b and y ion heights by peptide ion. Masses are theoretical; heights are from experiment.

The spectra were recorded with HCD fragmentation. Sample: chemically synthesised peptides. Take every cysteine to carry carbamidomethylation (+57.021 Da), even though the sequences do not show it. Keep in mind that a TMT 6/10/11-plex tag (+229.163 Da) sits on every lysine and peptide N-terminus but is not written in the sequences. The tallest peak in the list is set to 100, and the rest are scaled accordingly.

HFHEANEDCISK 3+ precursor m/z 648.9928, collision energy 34
326.182 19 = b3^2+
367.229 12 = b1
368.715 2 = y4^2+
376.276 18 = y1
390.703 48 = b4^2+
426.222 28 = b5^2+
463.308 100 = y2
483.243 32 = b6^2+
514.298 19 = b2
547.764 26 = b7^2+
576.392 26 = y3
605.278 41 = b8^2+
651.356 17 = b3
685.293 18 = b9^2+
736.422 26 = y4
741.835 2 = b10^2+
780.399 12 = b4
851.436 30 = b5
965.479 5 = b6
980.492 7 = y6
1094.522 8 = b7
1165.572 5 = y8
1209.549 5 = b8

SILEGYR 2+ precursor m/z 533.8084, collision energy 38
175.119 100 = y1
317.202 42 = b1
338.182 5 = y2
395.204 91 = y3
430.286 53 = b2
524.246 9 = y4
543.370 56 = b3
637.330 13 = y5
672.413 47 = b4
729.434 52 = b5
750.414 11 = y6
892.498 14 = b6

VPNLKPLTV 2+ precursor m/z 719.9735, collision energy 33
219.134 2 = y2
329.239 100 = b1
429.271 6 = y4
505.842 29 = b5^2+
540.334 2 = b3
554.368 1 = b6^2+
555.858 9 = y8^2+
610.910 12 = b7^2+
653.418 3 = b4
661.434 12 = b8^2+
786.529 5 = y5
899.613 2 = y6
1010.676 3 = b5
1013.656 1 = y7
1110.708 38 = y8

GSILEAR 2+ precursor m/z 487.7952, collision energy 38
175.119 31 = y1
246.156 77 = y2
287.192 3 = b1
374.224 11 = b2
375.199 1 = y3
488.283 100 = y4
600.392 28 = b4
688.399 3 = y6
729.434 39 = b5
800.472 5 = b6

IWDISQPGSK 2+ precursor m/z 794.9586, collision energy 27
343.254 43 = b1
529.334 14 = b2
617.382 100 = y4
644.361 71 = b3
757.445 29 = b4
832.473 29 = y6
844.477 14 = b5
945.557 43 = y7
972.535 43 = b6
1060.584 14 = y8
1246.663 29 = y9

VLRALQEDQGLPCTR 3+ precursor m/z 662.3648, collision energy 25
175.119 8 = y1
267.129 5 = y4^2+
276.167 2 = y2
299.716 2 = b3^2+
329.239 2 = b1
335.234 2 = b4^2+
391.776 2 = b5^2+
455.805 4 = b6^2+
520.327 13 = b7^2+
533.250 19 = y4
577.840 100 = b8^2+
641.869 8 = b9^2+
646.334 3 = y5
670.380 10 = b10^2+
703.356 10 = y6
726.922 38 = b11^2+
828.928 5 = y14^2+
831.414 40 = y7
855.464 5 = b13^2+
905.988 6 = b14^2+
946.441 9 = y8
1075.484 4 = y9
1154.673 1 = b8
1452.837 2 = b11

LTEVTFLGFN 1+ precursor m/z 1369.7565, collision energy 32
343.254 28 = b1
444.302 12 = b2
573.345 70 = b3
672.413 71 = b4
773.461 100 = b5
920.529 99 = b6
1033.613 79 = b7
1090.635 56 = b8
1237.703 18 = b9

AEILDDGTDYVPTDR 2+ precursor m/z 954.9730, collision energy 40
175.119 86 = y1
290.146 6 = y2
301.207 37 = b1
391.194 2 = y3
430.250 100 = b2
488.246 42 = y4
543.334 44 = b3
587.315 9 = y5
656.418 20 = b4
750.378 64 = y6
771.445 27 = b5
865.405 4 = y7
886.472 23 = b6
943.493 4 = b7
1023.474 34 = y9
1044.541 3 = b8
1138.501 12 = y10
1159.568 25 = b9
1253.528 4 = y11
1322.631 5 = b10
1366.612 3 = y12
1421.700 2 = b11
1479.696 2 = y13

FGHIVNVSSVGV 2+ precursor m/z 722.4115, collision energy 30
175.108 6 = y2
274.176 5 = y3
361.208 2 = y4
377.239 1 = b1
434.260 1 = b2
448.240 2 = y5
449.261 100 = b6^2+
498.795 79 = b7^2+
542.311 22 = b8^2+
571.319 23 = b3
585.827 11 = b9^2+
635.361 2 = b10^2+
663.872 6 = b11^2+
684.403 16 = b4
783.471 16 = b5
897.514 7 = b6
996.583 5 = b7
1083.615 2 = b8
1170.647 1 = b9

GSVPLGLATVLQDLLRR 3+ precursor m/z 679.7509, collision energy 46
175.119 39 = y1
222.656 1 = y3^2+
279.198 14 = y4^2+
287.192 7 = b1
336.711 1 = y5^2+
374.224 38 = b2
400.741 1 = y6^2+
444.304 2 = y3
457.283 2 = y7^2+
473.292 100 = b3
557.388 6 = y4
570.345 5 = b4
592.859 1 = y10^2+
672.415 2 = y5
683.429 15 = b5
740.450 69 = b6
782.980 3 = y14^2+
853.534 11 = b7
913.558 2 = y7
924.572 4 = b8
1025.619 2 = b9
1124.688 2 = b10

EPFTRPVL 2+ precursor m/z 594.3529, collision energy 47
132.102 2 = y1
231.170 15 = y2
328.223 21 = y3
359.213 100 = b1
430.745 8 = b5^2+
456.266 28 = b2
479.271 2 = b6^2+
484.324 5 = y4
585.372 5 = y5
603.334 40 = b3
704.382 10 = b4
732.440 6 = y6
829.493 37 = y7

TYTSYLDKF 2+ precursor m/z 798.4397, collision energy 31
331.218 29 = b1
494.281 19 = b2
523.344 100 = y2
595.329 19 = b3
638.371 20 = y3
682.361 20 = b4
715.900 30 = b8^2+
751.455 17 = y4
845.424 21 = b5
914.518 15 = y5
958.508 17 = b6
1001.551 26 = y6
1073.535 76 = b7
1102.598 19 = y7
1265.661 25 = y8

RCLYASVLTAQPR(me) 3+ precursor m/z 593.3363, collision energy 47
189.135 100 = y1
193.639 28 = b1^2+
273.655 56 = b2^2+
286.187 63 = y2
330.197 25 = b3^2+
386.271 33 = b1
411.728 76 = b4^2+
414.246 20 = y3
447.247 64 = b5^2+
485.283 53 = y4
490.763 98 = b6^2+
540.297 44 = b7^2+
546.302 5 = b2
586.331 90 = y5
596.839 15 = b8^2+
659.386 17 = b3
699.415 62 = y6
795.437 5 = b12^2+
798.483 12 = y7
822.449 25 = b4
885.515 13 = y8
893.486 14 = b5
956.552 9 = y9
980.518 29 = b6
1079.587 6 = b7

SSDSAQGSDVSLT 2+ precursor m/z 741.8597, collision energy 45
120.066 6 = y1
233.150 6 = y2
317.202 15 = b1
404.234 12 = b2
519.261 100 = b3
606.293 90 = b4
677.330 70 = b5
678.330 9 = y7
805.389 26 = b6
806.389 7 = y8
862.410 12 = b7
949.442 4 = b8
1064.469 27 = b9